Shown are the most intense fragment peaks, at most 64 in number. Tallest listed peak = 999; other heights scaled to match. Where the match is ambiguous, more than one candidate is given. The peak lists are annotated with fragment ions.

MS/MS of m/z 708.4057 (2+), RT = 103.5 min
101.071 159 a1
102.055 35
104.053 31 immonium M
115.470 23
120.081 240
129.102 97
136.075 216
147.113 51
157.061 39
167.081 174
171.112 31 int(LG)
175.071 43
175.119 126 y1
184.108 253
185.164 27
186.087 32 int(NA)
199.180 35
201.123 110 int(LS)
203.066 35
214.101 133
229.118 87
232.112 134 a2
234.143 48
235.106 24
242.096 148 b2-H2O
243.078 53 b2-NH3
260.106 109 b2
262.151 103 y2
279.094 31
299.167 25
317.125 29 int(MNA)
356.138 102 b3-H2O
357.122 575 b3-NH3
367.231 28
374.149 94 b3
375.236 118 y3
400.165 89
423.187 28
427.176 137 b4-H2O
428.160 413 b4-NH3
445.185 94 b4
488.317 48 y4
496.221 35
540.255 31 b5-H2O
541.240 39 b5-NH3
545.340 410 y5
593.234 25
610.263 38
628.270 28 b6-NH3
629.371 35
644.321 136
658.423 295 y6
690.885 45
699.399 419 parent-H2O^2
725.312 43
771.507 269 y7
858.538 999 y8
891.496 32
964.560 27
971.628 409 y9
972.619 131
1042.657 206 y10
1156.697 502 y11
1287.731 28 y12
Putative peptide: QMNALSLLGLLSR, probability 0.99
Mods: none
Elemental formula: C61H110N18O18S
Precursor mass error: +0.2 ppm
Matched intensity: 73%
Backbone bonds with an ion: 12 of 12
Neutral mass: 1414.797 Da
Residues whose order the peaks leave open: none

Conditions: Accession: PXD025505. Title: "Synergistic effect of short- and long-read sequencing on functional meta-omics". The sample: organism: human gut metagenome; material: feces; clinical group: healthy; extract: protein fraction from sequential DNA/RNA/protein extraction, in-gel tryptic digest. The proteins had been digested by trypsin. Recorded on Q Exactive HF.